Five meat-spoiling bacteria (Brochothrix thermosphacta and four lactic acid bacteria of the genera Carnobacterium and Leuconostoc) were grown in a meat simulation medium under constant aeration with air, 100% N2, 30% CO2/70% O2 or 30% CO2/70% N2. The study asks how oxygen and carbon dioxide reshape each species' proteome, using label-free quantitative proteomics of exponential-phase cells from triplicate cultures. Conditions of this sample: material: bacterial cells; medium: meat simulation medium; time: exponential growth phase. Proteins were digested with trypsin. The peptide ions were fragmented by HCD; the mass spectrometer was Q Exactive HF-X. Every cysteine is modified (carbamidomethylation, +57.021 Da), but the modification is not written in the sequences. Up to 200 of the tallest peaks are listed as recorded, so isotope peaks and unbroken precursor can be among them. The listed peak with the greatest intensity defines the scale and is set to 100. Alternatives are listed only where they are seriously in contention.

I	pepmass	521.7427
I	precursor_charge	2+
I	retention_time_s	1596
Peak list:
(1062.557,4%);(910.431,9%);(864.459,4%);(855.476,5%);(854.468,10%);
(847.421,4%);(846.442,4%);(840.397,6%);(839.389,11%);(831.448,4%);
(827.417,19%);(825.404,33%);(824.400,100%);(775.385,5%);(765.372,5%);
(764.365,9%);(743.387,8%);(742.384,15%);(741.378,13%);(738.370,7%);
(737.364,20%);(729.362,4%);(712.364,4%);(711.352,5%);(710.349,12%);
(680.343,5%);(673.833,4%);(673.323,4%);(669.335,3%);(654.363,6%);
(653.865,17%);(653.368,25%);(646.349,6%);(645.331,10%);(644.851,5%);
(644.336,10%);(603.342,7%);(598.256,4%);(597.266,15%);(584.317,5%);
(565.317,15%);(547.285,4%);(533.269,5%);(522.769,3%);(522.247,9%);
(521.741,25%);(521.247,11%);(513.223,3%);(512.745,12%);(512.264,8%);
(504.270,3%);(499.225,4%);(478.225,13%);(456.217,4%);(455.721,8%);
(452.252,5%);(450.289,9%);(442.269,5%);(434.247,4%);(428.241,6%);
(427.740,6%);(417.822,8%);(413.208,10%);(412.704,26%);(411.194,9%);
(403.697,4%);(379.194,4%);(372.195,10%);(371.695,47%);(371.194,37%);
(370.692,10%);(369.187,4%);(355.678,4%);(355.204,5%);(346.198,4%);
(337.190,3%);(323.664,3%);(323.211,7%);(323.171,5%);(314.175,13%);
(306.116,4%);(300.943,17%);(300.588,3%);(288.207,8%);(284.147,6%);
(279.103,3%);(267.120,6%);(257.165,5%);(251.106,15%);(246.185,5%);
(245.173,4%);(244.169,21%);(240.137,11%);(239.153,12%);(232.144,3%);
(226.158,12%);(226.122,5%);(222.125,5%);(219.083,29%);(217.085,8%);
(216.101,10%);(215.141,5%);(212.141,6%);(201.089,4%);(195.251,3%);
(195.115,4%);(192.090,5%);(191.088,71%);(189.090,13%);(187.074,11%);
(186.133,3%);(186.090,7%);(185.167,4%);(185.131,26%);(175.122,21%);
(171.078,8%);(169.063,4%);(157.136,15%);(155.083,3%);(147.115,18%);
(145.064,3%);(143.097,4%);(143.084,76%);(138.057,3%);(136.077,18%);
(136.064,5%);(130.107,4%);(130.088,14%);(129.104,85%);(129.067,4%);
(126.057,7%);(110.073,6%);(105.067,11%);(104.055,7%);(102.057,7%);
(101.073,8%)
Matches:
1. SMSGDDFKR (99%)
Modified residues: none
Elemental formula: C42H67N13O16S
Precursor mass error: +15.2 ppm
Share of listed intensity explained: 28%
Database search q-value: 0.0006
Taxon: Carnobacterium maltaromaticum
Observed mass: 1041.471 Da
Matched peaks: 175.122 is y1+ | 450.289 is y3+ | 565.317 is y4+ | 680.343 is y5+ | 737.364 is y6+ | 369.187 is y6++ | 824.400 is y7+ | 412.704 is y7++ | 478.225 is y8++ | 219.083 is b2+ | 306.116 is b3+ | 403.697 is y7-H2O++ | 191.088 is a2+ | 513.223 is precursor-NH3++ | 521.741 is precursor++ | 104.055 is immonium M | 192.090 is a2+ isotope | 413.208 is y7++ isotope | 522.247 is precursor++ isotope | 738.370 is y6+ isotope | 825.404 is y7+ isotope